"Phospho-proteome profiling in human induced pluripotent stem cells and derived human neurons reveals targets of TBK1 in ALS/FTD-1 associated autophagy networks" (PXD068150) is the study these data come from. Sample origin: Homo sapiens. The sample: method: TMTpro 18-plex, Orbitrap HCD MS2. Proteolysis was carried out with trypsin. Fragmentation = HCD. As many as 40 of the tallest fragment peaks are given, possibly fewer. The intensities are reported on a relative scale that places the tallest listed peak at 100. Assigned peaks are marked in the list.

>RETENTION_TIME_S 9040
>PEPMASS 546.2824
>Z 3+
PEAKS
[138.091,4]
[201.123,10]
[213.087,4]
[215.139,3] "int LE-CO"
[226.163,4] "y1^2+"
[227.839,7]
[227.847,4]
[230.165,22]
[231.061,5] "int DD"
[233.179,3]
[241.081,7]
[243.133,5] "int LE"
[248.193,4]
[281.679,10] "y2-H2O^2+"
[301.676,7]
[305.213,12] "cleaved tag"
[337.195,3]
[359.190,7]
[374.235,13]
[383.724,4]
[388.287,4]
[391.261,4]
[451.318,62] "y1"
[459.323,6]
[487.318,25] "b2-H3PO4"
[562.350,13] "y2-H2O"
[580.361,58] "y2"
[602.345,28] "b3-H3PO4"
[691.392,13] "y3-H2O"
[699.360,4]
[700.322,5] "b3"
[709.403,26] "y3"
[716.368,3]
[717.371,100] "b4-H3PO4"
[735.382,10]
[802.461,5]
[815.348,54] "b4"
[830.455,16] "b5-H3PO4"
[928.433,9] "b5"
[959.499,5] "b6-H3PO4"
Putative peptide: (tmtpro)-S(ph)IDDLEEK(tmtpro) 99%
Molecular formula: C55[13C]14H116N11[15N]4O27P
Monoisotopic mass: 1635.8254 Da
Precursor error: -0.0 ppm
Share of listed intensity explained: 77%
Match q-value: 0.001
Order taken from the database: S1-D3